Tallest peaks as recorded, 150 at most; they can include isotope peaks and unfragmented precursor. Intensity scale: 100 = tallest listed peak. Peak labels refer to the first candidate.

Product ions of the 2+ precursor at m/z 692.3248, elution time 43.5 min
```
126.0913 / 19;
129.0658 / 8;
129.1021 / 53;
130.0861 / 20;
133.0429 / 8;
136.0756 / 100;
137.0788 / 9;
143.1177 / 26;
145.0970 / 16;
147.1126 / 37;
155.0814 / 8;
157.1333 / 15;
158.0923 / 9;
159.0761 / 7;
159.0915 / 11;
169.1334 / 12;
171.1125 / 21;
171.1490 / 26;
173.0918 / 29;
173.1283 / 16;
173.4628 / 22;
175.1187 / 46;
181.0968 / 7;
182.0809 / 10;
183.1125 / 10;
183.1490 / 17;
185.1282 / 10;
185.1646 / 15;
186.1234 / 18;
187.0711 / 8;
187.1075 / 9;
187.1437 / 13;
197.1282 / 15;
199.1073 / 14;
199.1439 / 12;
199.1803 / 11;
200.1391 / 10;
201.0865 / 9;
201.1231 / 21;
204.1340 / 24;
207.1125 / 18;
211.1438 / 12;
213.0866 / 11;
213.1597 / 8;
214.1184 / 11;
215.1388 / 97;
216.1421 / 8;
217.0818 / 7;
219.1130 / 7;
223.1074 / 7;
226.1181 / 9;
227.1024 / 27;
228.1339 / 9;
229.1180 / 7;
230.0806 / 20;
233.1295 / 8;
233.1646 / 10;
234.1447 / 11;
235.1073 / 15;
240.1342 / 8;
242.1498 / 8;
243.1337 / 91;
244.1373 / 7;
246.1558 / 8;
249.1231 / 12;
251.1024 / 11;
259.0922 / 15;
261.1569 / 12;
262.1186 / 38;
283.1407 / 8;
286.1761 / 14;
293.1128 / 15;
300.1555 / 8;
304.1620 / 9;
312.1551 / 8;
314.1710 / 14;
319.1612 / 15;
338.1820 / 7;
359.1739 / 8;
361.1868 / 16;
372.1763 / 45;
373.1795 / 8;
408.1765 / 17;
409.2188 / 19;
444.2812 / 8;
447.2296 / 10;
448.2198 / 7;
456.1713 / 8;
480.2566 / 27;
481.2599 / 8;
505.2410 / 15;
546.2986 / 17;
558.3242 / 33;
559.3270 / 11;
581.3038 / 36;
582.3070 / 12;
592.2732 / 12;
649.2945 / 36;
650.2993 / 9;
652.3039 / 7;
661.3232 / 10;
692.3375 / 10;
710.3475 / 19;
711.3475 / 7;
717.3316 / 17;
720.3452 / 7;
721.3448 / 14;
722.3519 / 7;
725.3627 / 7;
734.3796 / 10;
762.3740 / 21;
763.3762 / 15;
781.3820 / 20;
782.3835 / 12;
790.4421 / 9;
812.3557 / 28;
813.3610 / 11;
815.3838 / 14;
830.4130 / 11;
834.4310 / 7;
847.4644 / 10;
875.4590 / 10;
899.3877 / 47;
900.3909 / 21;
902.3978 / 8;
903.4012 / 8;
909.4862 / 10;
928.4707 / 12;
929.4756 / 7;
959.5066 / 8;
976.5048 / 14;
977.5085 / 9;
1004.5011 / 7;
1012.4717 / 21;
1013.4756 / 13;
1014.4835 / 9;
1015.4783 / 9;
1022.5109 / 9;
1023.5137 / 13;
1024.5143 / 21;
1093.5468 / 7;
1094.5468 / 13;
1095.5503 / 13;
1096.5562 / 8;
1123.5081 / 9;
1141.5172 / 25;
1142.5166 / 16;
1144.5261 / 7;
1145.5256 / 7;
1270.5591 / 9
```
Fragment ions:
ion	m/z
y1-H2O	129.1021
y1-NH3	130.0861
immonium Y	136.0756
immonium Y M+1	137.0788
y1	147.1126
immonium W	159.0915
y2-H2O	186.1234
y2-NH3	187.1075
y2	204.1340
a2	215.1388
a2 M+1	216.1421
b2	243.1337
b2 M+1	244.1373
y3	319.1612
b3	372.1763
b3 M+1	373.1795
y4	505.2410
y5	592.2732
y6	649.2945
y6 M+1	650.2993
y7	812.3557
y7 M+1	813.3610
y8	899.3877
y8 M+1	900.3909
y9	1012.4717
y9 M+1	1013.4756
y9 M+2	1014.4835
y9 M+3	1015.4783
y10-H2O	1123.5081
y10	1141.5172
y10 M+1	1142.5166
y11	1270.5591
First choice: IEELSYGSWDGK
Estimated probability: 0.99
Formula: C62H90N14O22
Theoretical neutral mass: 1382.6354 Da
Precursor mass error: -0.3 ppm
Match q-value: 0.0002
Neutral mass: 1382.635 Da
Residues whose order the peaks leave open: none

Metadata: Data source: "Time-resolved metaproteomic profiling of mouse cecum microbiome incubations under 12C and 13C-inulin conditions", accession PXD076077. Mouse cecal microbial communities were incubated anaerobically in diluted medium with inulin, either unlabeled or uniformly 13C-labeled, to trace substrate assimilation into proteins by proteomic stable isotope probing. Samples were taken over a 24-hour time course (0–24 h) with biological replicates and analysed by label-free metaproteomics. Digestion: trypsin. Fragmentation: HCD; instrument: Orbitrap Fusion.